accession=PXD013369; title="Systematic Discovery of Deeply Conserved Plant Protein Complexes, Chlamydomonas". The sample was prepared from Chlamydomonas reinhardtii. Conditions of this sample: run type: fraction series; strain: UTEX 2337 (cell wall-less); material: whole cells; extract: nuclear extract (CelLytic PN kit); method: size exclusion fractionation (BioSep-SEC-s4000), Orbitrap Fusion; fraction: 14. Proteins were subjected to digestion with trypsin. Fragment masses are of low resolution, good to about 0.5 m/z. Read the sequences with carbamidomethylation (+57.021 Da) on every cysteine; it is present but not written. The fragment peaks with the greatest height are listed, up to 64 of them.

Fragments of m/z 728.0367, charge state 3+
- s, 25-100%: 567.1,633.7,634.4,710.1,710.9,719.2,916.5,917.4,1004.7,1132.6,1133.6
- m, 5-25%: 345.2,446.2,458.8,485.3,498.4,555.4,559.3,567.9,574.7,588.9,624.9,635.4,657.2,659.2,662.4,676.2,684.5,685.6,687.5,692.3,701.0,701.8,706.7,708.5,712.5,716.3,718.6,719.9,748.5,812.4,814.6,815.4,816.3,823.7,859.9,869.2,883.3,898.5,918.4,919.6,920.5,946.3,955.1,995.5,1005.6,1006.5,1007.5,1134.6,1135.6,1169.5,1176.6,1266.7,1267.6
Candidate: LRVDAPYTPYGDM[Oxidation]QLTAVR, confident, 99%
Modified residues: oxidation on M13
Chemical formula: C96H152N26O30S
Explained intensity: 39%
From protein: S1 motif domain-containing protein (CHLRE_10g432200v5, A8IB56)
Position in protein: 141-159
Taxon: Chlamydomonas reinhardtii
Neutral mass: 2181.088 Da
Ions assigned: 345.2 y3+ | 446.2 y4+ | 458.8 b8++ | 498.4 b9-H2O++ | 555.4 b5+ | 559.3 y5+ | 588.9 b10++ | 624.9 y11-H2O++ | 633.7 y11++ | 684.5 y12++ | 687.5 y6+ | 748.5 b13++ | 812.4 b14++ | 814.6 y14++ | 815.4 b7+ | 816.3 b7+ iso1 | 859.9 b15-H2O++ | 869.2 b15++ | 916.5 b8+ | 917.4 b8+ iso1 | 919.6 b16++ | 955.1 b17++ | 995.5 b18-H2O++ or b9-H2O+ | 1004.7 b18++ | 1169.5 y10+ | 1176.6 b10+ | 1266.7 y11+ | 1267.6 y11+ iso1